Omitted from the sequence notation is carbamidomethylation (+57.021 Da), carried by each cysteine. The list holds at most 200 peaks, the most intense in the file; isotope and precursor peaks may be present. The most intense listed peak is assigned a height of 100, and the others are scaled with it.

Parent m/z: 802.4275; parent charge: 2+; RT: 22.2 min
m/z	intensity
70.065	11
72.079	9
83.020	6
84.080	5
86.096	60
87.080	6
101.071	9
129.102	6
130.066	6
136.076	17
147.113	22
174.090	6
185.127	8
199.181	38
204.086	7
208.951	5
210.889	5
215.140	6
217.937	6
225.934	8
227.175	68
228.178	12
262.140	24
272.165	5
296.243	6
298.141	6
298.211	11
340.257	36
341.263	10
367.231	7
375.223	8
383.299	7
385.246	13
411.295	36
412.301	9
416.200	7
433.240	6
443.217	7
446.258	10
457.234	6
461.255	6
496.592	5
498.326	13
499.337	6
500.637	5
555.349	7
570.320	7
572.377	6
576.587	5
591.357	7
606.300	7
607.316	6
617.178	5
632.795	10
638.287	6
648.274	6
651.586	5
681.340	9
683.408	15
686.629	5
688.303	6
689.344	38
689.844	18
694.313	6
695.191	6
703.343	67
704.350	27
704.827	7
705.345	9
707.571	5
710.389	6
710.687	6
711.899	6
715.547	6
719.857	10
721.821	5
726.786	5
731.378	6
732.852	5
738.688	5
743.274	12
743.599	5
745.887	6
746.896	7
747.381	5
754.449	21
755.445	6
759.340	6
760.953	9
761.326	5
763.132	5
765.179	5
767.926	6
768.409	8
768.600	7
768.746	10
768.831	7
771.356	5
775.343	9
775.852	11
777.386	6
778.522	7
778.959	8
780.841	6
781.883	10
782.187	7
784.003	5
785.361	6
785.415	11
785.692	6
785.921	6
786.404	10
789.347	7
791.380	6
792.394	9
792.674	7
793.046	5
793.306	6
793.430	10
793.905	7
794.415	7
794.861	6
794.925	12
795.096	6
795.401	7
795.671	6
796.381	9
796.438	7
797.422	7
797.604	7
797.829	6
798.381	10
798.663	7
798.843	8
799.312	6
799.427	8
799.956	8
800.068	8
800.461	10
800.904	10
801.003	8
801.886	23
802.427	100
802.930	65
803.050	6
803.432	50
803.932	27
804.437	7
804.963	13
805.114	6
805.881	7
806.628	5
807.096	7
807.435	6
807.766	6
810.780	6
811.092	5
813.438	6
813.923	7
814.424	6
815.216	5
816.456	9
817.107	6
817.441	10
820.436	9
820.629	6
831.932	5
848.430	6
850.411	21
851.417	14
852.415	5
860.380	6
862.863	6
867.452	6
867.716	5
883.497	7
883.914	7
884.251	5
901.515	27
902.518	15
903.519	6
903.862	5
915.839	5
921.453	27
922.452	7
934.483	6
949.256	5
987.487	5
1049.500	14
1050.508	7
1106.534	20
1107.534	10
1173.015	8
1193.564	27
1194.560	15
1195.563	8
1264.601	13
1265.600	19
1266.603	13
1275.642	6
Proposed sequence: LLLASGQAFPCALDK, probability 99%
Calculated monoisotopic mass: 1602.8440 Da | Mass error: -2.2 ppm | Explained intensity: 54% | Backbone bonds with an ion: 14 of 14 | Source protein: Actin related protein T2 (ACTRT2, F7DVW3) | Precursor neutral mass: 1602.840 Da
Interpreted peaks: Imm-P = 70.065, Imm-K-17 = 84.080, Imm-L/I = 86.096, Imm-Q = 101.071, y1-18 = 129.102, y1 = 147.113, int(LA) = 185.127, a2 = 199.181, b2 = 227.175, b2 isotope = 228.178, y2 = 262.140, int(LLA) = 298.211, b3 = 340.257, b3 isotope = 341.263, y3 = 375.223, a4 = 383.299, int(LLAS) = 385.246, b4 = 411.295, b4 isotope = 412.301, y4 = 446.258, b5 = 498.326, b6 = 555.349, y5 = 606.300, y12^2+ = 632.795, b7 = 683.408, y13^2+ = 689.344, y13^2+ isotope = 689.844, y6 = 703.343, y6 isotope = 704.350, y14^2+ = 745.887, b8 = 754.449, b8 isotope = 755.445, prec-18^2+ = 793.430, prec-17^2+ = 793.905, prec^2+ = 802.427, prec^2+ isotope = 802.930, prec^2+ 2nd isotope = 803.432, prec^2+ 3rd isotope = 803.932, y7 = 850.411, y7 isotope = 851.417, y7 2nd isotope = 852.415, b9-18 = 883.497, b9 = 901.515, b9 isotope = 902.518, b9 2nd isotope = 903.519, y8 = 921.453, y8 isotope = 922.452, y9 = 1049.500, y9 isotope = 1050.508, y10 = 1106.534, y10 isotope = 1107.534, y11 = 1193.564, y11 isotope = 1194.560, y11 2nd isotope = 1195.563, y12 = 1264.601, y12 isotope = 1265.600, y12 2nd isotope = 1266.603

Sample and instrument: The material is from Equus caballus. Conditions of this sample: material: spermatozoa; method: UHPLC-Q-TOF MS/MS, positive mode. The digest was prepared with trypsin. Frag. method: CID.